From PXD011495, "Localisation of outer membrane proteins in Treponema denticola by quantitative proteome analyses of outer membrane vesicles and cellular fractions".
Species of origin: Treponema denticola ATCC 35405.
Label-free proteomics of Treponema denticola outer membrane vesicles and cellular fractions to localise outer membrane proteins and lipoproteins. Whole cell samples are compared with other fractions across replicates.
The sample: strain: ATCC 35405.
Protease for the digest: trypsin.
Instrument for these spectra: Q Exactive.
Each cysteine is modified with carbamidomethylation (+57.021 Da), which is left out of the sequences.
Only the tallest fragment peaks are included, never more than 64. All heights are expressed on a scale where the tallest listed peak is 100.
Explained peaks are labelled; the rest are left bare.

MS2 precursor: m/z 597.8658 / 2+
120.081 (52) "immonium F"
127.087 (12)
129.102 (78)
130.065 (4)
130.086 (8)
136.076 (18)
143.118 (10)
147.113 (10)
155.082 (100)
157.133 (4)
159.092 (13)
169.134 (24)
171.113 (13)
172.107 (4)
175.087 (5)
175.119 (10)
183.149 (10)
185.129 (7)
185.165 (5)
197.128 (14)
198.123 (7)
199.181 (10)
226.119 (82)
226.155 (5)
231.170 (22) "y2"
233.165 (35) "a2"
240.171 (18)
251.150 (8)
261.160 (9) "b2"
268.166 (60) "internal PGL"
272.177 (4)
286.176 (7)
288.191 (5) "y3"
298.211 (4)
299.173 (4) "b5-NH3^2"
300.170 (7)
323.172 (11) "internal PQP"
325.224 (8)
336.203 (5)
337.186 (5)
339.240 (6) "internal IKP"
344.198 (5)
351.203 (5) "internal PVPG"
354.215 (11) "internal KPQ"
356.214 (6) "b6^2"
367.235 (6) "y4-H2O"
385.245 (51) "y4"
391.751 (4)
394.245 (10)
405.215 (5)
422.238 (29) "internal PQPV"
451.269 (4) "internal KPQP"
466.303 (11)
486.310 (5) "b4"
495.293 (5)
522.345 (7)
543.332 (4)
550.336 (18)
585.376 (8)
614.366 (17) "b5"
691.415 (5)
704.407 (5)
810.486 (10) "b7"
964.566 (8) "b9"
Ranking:
1. FIKPQPVPGLV (prob. 0.99)
Chemical formula: C59H95N13O13 | Calculated mass: 1193.7172 Da | Precursor error: -0.2 ppm | Intensity explained: 37% | From protein: Bacterial extracellular solute-binding proteins, family 5 (TDE_2049, Q73L17) | Location: 516-526 | Observed mass: 1193.717 Da | Cleavage: one end was not made by the enzyme | Order taken from the database: F1-I2, K3-P4, L10-V11